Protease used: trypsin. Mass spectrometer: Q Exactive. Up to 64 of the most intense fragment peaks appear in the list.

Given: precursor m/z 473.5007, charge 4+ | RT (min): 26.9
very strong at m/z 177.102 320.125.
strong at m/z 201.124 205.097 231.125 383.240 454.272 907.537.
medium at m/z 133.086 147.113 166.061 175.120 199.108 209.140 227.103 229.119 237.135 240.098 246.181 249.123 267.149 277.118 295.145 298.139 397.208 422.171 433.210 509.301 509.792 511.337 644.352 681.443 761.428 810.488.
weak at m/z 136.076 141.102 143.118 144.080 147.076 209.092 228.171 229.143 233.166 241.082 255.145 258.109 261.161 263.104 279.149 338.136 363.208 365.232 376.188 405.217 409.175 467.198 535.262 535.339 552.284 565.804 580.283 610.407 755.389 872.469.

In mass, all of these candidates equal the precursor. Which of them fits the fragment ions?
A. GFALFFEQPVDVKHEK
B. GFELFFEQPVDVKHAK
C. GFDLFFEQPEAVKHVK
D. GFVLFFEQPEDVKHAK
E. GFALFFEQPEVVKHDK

GFDLFFEQPEAVKHVK, candidate C. Compare the matched b and y ions: 2 for A, 2 for B, 13 for C, 2 for D and 2 for E.

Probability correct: 99%
Fragment ions: 147.113 y1+, 246.181 y2+, 383.240 y3+, 511.337 y4+, 610.407 y5+, 681.443 y6+, 810.488 y7+, 907.537 y8+, 454.272 y8++, 205.097 b2+, 320.125 b3+, 433.210 b4+, 580.283 b5+, 228.171 y2-H2O+, 365.232 y3-H2O+, 509.301 y9-H2O++, 509.792 y9-NH3++, 177.102 a2+, 405.217 a4+, 552.284 a5+, 199.108 int(PE-CO), 201.124 int(DL-CO), 209.092 int(PE-H2O), 209.140 int(HV-CO), 227.103 int(PE), 229.119 int(DL), 233.166 int(LF-CO), 237.135 int(HV), 240.098 int(EQ-H2O), 249.123 int(FE-CO), 258.109 int(EQ), 261.161 int(LF), 263.104 int(FD), 267.149 int(FF-CO), 277.118 int(FE), 295.145 int(FF), 298.139 int(PEA), 376.188 int(FDL), 397.208 int(PEAV)